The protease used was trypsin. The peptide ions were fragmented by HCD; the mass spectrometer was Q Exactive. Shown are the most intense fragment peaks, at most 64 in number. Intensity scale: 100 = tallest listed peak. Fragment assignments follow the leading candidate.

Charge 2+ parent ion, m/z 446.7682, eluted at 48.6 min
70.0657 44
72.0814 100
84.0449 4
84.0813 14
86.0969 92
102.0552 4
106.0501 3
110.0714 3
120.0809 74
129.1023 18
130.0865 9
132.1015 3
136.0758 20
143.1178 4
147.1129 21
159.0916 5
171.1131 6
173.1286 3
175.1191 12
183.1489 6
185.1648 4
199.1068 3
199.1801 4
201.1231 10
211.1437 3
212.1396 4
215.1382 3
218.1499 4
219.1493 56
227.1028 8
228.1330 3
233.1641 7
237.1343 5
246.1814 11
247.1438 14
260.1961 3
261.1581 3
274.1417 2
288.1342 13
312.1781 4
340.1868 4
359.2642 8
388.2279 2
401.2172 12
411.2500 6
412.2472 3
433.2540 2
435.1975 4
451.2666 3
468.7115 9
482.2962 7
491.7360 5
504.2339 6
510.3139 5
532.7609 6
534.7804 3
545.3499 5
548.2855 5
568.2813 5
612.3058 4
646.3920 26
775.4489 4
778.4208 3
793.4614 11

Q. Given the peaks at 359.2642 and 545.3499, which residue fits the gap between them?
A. Delta = 186.0857; match: tryptophan (W) (residue mass 186.0793).

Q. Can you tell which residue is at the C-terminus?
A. K, that is, lysine.

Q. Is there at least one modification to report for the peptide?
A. None.

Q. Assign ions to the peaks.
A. y1 (147.1129); y2 (246.1814); y3 (359.2642); y4 (545.3499); y5 (646.3920); y6 (793.4614); b2 (247.1438); y1-H2O (129.1023); y1-NH3 (130.0865); y6-H2O (775.4489); y6-H2O^2+ (388.2279); a2 (219.1493); TW internal (288.1342); TWL internal (401.2172); FTWL internal (548.2855); imm. V (72.0814); imm. K-NH3 (84.0813); imm. L/I (86.0969); imm. F (120.0809); imm. W (159.0916)

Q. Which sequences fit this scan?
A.
1) VFTWLVK 99%

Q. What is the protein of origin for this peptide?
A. Myosin-IB (PSYICH_LOCUS792, A0A9P0CFX6), residues 353 to 359.

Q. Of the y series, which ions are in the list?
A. y1, y2, y3, y4, y5 and y6.

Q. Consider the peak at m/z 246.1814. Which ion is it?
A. That's y2 at m/z 246.1814, in other words the last 2 residues (VK), charge 1+.

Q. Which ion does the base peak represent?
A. m/z 72.0814, ion imm. V, the immonium ion of valine.